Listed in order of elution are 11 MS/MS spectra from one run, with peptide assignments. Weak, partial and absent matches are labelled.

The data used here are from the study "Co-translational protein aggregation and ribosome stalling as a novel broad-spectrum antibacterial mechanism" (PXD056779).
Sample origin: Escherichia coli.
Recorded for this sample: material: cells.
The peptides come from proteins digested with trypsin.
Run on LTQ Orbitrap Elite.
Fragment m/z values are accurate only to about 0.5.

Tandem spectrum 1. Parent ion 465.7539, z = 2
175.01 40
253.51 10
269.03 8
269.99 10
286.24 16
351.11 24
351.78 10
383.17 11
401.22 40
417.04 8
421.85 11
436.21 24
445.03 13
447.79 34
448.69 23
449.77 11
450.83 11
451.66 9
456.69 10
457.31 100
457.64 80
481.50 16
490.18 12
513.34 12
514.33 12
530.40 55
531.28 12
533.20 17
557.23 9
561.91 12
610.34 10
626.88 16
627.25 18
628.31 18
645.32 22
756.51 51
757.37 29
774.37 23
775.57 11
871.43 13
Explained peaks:
175.01,y1
269.03,b2-NH3
286.24,b2
383.17,b3-H2O
401.22,b3
417.04,y3
456.69,precursor-H2O^2
457.64,precursor-NH3^2
513.34,y4-NH3
530.40,y4
531.28,y4 isotope
610.34,b5-NH3
627.25,b5
645.32,y5
756.51,b6
757.37,b6 isotope
774.37,y6
775.57,y6 isotope
Proposed peptide: REDLIER 99%
Share of listed intensity explained: 52% | Species: Escherichia coli | Neutral mass: 929.493 Da | Specificity: one end was not made by the enzyme

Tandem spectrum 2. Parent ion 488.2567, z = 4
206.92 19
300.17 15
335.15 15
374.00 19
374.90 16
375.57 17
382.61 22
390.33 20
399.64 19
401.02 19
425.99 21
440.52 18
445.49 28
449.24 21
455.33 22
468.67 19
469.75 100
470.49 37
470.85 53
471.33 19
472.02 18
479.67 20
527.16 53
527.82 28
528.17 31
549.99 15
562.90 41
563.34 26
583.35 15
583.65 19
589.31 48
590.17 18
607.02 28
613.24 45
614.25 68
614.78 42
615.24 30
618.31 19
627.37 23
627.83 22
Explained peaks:
449.24,b8^2
455.33,b4
469.75,y9^2
527.16,y10^2
562.90,y11^2
589.31,y16^3
613.24,y17^3
627.37,y12^2
Proposed peptide: IANRELEAN[Deamidated]GKVGATYSR 90%
Share of listed intensity explained: 31% | Species: Escherichia coli | Neutral mass: 1948.998 Da

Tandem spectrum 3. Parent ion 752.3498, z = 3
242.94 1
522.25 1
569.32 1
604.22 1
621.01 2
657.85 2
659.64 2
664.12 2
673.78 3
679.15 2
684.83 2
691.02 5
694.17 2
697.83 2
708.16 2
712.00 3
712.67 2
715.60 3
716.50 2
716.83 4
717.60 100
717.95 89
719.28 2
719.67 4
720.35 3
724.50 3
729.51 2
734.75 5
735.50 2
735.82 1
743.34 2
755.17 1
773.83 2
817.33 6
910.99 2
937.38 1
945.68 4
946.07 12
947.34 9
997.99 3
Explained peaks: none
Proposed peptide: no reliable match
Neutral mass: 2254.028 Da

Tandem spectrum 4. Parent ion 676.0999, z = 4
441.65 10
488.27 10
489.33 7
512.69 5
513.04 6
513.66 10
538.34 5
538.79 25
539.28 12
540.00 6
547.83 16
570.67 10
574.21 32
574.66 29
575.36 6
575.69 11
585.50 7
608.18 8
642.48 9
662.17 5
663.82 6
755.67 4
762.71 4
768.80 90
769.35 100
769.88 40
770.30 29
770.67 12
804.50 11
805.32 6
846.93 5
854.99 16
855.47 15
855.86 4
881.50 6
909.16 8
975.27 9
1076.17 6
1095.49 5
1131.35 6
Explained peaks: none
Proposed peptide: not identified
Neutral mass: 2700.370 Da

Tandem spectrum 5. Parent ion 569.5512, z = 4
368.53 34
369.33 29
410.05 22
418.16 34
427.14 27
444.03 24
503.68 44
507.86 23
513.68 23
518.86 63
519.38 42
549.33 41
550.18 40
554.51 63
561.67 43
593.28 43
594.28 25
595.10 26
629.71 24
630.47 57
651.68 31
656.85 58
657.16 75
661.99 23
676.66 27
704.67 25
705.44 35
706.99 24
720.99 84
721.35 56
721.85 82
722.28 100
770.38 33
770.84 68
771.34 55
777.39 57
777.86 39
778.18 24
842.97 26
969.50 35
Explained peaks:
518.86,b15^3
593.28,y5
629.71,b18^3
657.16,b13^2
720.99,b14^2
722.28,y6
770.84,y14^2
777.39,b15^2
Proposed peptide: AHLAPFVPGHSVVQIEGM[Oxidation]LTR 75%; or something unlisted 25%
Neutral mass: 2274.176 Da

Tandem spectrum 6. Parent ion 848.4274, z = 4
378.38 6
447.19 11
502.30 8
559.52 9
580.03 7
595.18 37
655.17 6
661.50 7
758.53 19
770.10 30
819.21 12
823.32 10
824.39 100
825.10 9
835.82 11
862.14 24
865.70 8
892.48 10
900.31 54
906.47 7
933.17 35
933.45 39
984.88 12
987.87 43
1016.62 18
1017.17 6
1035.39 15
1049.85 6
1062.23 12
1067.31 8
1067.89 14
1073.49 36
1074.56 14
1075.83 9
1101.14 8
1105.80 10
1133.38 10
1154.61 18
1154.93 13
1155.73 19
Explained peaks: none
Proposed peptide: none found
Neutral mass: 3389.680 Da

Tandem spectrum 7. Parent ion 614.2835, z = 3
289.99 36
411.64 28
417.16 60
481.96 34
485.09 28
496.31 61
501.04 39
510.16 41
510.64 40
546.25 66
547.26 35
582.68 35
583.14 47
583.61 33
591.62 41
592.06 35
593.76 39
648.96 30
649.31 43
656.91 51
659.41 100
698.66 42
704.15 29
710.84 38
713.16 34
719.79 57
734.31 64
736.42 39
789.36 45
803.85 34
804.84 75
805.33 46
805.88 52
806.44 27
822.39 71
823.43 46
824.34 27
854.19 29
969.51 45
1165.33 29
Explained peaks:
411.64,y6^2
417.16,y3
485.09,y7^2
510.16,b9^2
546.25,y4
591.62,b10^2
659.41,y5
704.15,b12-H2O^2 or b12-NH3^2
713.16,b12^2
805.33,y13^2
822.39,y6
823.43,y6 isotope
969.51,y7
1165.33,b10-NH3
Proposed peptide: C[Carbamidomethyl]AGIN[Deamidated]HM[Oxidation]AFYLELER 30%; or something unlisted 70%
Neutral mass: 1839.829 Da

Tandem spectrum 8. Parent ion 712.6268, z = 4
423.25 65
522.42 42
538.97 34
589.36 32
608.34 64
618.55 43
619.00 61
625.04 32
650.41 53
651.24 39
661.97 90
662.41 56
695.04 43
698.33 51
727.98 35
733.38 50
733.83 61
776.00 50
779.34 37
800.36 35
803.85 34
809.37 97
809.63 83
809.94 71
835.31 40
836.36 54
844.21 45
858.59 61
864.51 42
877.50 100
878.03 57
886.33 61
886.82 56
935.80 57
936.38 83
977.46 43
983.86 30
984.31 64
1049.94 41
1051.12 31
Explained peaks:
423.25,y3
522.42,y4
650.41,y5
864.51,y7
886.82,b18^2
977.46,y8
983.86,b20-H2O^2 or b20-NH3^2
1049.94,b21^2
Proposed peptide: ASDVKDSSLRVPN[Deamidated]GVSGTVIDVQVFTR 75%; or ASDVKDSSLR[Deamidated]VPNGVSGTVIDVQVFTR 10%; or something unlisted 15%
Species: Escherichia coli | Neutral mass: 2846.478 Da

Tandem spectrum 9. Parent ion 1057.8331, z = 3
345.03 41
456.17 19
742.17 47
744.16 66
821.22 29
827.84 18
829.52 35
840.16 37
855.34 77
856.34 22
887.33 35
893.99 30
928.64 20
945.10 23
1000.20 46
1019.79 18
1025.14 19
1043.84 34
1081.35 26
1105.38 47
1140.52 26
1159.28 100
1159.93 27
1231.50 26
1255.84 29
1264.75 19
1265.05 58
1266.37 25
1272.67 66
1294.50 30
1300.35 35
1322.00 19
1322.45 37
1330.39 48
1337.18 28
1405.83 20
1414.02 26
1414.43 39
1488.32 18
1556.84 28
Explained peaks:
345.03,y3
456.17,y4-NH3
742.17,b7
744.16,y14^2
829.52,y8
855.34,b8
856.34,b8 isotope
928.64,b17^2
1159.28,y21^2
1265.05,b23^2
1272.67,y23^2
1330.39,y24^2
1414.43,b26^2
1556.84,b14
Proposed peptide: NDGLIDNLPQGC[Carbamidomethyl]C[Carbamidomethyl]VEVAC[Carbamidomethyl]LVDAN[Deamidated]GIQPTK 80%; or something unlisted 20%
Neutral mass: 3170.477 Da

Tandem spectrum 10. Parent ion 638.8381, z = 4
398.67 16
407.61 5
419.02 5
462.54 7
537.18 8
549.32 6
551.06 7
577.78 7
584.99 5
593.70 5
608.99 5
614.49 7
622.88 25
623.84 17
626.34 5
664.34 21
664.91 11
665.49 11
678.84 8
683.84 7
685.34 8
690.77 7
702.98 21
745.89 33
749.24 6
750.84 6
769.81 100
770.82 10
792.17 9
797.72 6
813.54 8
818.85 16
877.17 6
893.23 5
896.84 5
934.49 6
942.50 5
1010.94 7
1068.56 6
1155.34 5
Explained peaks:
664.34,y17^3
683.84,y11^2
685.34,y5
702.98,y18^3
745.89,y19^3
769.81,y20^3
813.54,y6
818.85,y21^3
934.49,b17^2
942.50,y7
Proposed peptide: VM[Oxidation]AEN[Deamidated]GRLNALPDVLEQFIHLR 80%; or VM[Oxidation]AENGRLN[Deamidated]ALPDVLEQFIHLR 15%
Species: Escherichia coli | Neutral mass: 2551.323 Da

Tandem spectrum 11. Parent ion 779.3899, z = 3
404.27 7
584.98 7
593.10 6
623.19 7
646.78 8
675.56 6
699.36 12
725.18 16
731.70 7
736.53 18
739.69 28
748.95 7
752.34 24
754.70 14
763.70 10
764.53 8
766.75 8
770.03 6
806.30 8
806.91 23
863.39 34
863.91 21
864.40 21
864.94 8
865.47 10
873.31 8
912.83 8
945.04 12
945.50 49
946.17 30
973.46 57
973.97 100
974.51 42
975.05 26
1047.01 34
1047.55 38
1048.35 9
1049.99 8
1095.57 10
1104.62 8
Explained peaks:
725.18,b7
736.53,y19^3 or y6-NH3
748.95,y13^2
763.70,b14^2
806.30,y14^2
863.39,y15^2
945.04,y16^2
973.97,y17^2
1047.01,y18^2
Proposed peptide: GANFGYDNLVVDM[Oxidation]LGFSIMKK isolated at M+1 70%; or GANFGYDNLVVDMLGFSIM[Oxidation]KK isolated at M+1 15%; or something unlisted 15%
Species: Escherichia coli | Neutral mass: 2335.148 Da (M+1 peak)